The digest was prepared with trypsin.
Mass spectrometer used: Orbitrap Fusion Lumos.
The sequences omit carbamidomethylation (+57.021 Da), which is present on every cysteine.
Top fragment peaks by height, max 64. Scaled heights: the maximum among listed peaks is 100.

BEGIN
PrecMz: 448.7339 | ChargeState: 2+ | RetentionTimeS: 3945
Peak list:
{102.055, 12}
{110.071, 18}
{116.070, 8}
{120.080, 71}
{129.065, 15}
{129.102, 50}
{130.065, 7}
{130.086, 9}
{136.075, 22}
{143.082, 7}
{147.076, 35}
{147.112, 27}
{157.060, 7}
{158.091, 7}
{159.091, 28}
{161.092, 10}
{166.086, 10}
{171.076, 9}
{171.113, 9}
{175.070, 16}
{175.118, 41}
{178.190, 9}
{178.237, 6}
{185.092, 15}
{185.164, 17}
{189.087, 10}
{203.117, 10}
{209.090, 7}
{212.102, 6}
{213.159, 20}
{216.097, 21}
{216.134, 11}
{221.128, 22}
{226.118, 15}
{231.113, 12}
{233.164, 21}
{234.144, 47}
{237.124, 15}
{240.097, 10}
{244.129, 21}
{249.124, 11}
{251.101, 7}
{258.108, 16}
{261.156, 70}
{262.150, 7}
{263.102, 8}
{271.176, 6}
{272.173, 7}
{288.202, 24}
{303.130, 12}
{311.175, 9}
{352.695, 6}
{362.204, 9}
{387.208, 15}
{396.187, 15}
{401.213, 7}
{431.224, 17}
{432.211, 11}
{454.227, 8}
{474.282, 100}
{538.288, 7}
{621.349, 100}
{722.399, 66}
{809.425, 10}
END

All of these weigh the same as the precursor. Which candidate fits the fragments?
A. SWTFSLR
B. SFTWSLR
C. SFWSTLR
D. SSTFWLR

The peptide is SSTFWLR (D). b and y ions matched: 3 for A, 3 for B, 3 for C and 8 for D.

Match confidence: 0.99
Fragment assignments:
175.12  y(1) +R
288.20  y(2) +L
474.28  y(3) +W
621.35  y(4) +F
311.18  y(4)^2
722.40  y(5) +T
809.43  y(6) +S
175.07  b(2) +SS
158.09  y(1)-NH3
271.18  y(2)-NH3
352.70  y(5)-H2O^2
157.06  b(2)-H2O
258.11  b(3)-H2O
147.08  a(2)
161.09  ST-CO internal
171.08  ST-H2O internal
189.09  ST internal
221.13  TF-CO internal
231.11  TF-H2O internal
249.12  TF internal
120.08  immonium F
159.09  immonium W